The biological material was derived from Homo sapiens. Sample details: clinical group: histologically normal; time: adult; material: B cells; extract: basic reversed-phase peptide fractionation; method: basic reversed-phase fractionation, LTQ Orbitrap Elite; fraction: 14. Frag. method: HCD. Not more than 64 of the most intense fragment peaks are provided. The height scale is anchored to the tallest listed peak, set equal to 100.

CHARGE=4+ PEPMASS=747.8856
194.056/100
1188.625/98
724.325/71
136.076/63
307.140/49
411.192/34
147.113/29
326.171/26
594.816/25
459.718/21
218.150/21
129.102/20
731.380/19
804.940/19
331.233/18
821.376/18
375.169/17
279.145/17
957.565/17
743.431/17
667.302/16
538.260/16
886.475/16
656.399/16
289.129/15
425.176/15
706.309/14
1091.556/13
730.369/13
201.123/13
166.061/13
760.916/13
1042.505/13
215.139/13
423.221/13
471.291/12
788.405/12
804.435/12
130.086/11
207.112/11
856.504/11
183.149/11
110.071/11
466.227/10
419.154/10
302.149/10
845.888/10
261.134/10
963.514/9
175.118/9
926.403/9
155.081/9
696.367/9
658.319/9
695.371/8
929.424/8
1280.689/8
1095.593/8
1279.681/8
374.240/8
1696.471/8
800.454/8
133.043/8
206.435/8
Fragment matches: 147.113 [y1 +K], 218.150 [y2 +A], 331.233 [y3 +L], 656.399 [y6 +PLD], 743.431 [y7 +S], 856.504 [y8 +I], 957.565 [y9 +T], 1279.681 [y12 +GQH], 760.916 [y14++ +IQ], 804.435 [y15++ +S], 425.176 [b4], 538.260 [b5 +L], 667.302 [b6 +E], 724.325 [b7 +G], 821.376 [b8 +P], 411.192 [b8++], 459.718 [b9++ +P], 129.102 [y1-H2O], 130.086 [y1-NH3], 201.123 [y2-NH3], 695.371 [y13-H2O++], 155.081 [b2-H2O], 706.309 [b7-H2O], 215.139 [TI internal], 326.171 [PLD internal], 423.221 [PPLD internal], 110.071 [Imm-H], 136.076 [Imm-Y], 804.940 [y15++ M+1], 1280.689 [y12 M+1]
Proposed peptide: ATHDLEGPPLDAYSIQGQHTISPLDLAK picked at isotope +1
Confidence: probable
Modified residues: none; Formula: C132H207N35O44; Monoisotopic mass: 2986.5036 Da; Bond coverage: 16 of 27; Protein match: Poly(rC)-binding protein 1 (PCBP1, Q15365); Protein positions: 210-237; Precursor neutral mass: 2987.513 Da (M+1 peak)